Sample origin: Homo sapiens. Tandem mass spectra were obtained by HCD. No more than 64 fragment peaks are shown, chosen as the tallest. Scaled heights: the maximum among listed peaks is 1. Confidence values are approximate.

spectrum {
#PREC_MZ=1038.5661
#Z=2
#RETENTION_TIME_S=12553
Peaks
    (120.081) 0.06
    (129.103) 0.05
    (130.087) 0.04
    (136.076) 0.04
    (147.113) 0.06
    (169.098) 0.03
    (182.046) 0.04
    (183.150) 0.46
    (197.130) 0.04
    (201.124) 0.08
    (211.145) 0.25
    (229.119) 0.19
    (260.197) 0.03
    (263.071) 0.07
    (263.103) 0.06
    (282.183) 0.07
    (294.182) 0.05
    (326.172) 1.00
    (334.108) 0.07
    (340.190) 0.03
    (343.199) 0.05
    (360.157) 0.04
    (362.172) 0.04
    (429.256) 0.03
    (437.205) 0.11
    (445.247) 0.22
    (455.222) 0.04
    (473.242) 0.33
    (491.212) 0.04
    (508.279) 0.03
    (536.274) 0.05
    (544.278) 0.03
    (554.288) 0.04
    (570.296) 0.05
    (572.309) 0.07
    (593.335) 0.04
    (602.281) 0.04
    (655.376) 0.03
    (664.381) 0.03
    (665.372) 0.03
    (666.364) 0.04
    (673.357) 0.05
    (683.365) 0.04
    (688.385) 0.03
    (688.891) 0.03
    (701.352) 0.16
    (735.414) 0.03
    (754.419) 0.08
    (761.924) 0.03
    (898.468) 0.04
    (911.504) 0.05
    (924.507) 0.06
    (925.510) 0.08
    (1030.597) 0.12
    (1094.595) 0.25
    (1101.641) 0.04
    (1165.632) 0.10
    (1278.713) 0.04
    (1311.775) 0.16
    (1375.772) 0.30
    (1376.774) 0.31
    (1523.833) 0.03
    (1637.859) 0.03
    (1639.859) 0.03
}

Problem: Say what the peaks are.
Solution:
  120.08 F immonium
  129.10 y1-H2O
  130.09 y1-NH3
  136.08 Y immonium
  147.11 y1
  169.10 int(AP)
  183.15 int(PI-CO)
  197.13 int(PV)
  201.12 a2
  211.15 int(PI)
  229.12 b2
  260.20 y2
  263.10 int(DF)
  282.18 int(PIA)
  326.17 b3
  340.19 int(EPI)
  360.16 int(DFP)
  473.24 int(PIDF)
  536.27 b5-H2O
  554.29 b5
  570.30 int(PIDFP)
  593.34 y5
  673.36 a6
  688.39 y13²⁺
  688.89 y13²⁺ M+1
  701.35 b6
  735.41 y7
  761.92 y14²⁺
  898.47 y8
  924.51 y17²⁺
  1030.60 y10-CH4SO
  1094.60 y10
  1101.64 y11-CH4SO
  1165.63 y11
  1278.71 y12
  1311.78 y13-CH4SO
  1375.77 y13
  1376.77 y13 M+1
  1637.86 y15

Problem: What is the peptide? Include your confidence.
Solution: VEPIDFPIAPVYAASM(ox)VLK
Estimated confidence: almost certain, 99%
Next best: none in contention

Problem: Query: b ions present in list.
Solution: b2, b3, b5 and b6.